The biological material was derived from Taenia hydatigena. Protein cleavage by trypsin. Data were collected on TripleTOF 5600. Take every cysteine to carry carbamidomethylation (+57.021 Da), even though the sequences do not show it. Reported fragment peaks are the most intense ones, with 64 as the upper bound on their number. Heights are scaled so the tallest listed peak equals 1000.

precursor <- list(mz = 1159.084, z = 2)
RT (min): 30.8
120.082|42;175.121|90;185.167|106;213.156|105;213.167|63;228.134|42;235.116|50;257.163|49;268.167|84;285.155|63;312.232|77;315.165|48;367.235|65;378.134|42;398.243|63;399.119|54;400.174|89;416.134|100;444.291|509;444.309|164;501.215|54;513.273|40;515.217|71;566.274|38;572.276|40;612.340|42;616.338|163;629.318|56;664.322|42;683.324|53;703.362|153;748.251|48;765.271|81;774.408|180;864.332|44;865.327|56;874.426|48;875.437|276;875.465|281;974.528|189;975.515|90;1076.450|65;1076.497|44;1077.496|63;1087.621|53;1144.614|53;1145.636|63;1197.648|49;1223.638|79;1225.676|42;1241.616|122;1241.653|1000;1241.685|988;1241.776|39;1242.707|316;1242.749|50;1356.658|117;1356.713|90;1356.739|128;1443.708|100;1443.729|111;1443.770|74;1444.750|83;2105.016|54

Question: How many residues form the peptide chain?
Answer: 23 residues long.

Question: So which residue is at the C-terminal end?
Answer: R = arginine.

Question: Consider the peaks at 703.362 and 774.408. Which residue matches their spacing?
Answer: The residue matching the gap of 71.046 is alanine (A), residue mass 71.037.

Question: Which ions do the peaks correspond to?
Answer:
| m/z | ion |
|---|---|
| 1241.685 | y13 |
| 444.291 | y4 |
| 875.465 | y9 |
| 974.528 | y10 |
| 774.408 | y8 |
| 616.338 | y6 |
| 703.362 | y7 |
| 1443.729 | y15 |
| 185.167 | a2 |
| 213.156 | b2 |
| 1356.713 | y14 |
| 175.121 | y1 |
| 268.167 | internal PGL |
| 312.232 | b3 |
| 367.235 | internal PGLV |
| 285.155 | internal VGQ |
| 398.243 | internal LVGQ |
| 2105.016 | y21 |
| 1087.621 | y11 |
| 1144.614 | y12 |
| 257.163 | y2-NH3 |
| 874.426 | b8 |
| 1076.497 | b10 |
| 612.340 | b6 |
| 120.082 | Imm-F |

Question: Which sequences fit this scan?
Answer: VLVGQDDFSDPGLVTASGDGLVR [0.99]

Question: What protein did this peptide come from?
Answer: Filamin-A (TcWFU_001143, A0ABR4QJZ7, Taenia crassiceps), residues 2299 to 2321 (not unique: other genes encoding it, 1).

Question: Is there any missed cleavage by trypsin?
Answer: It has none.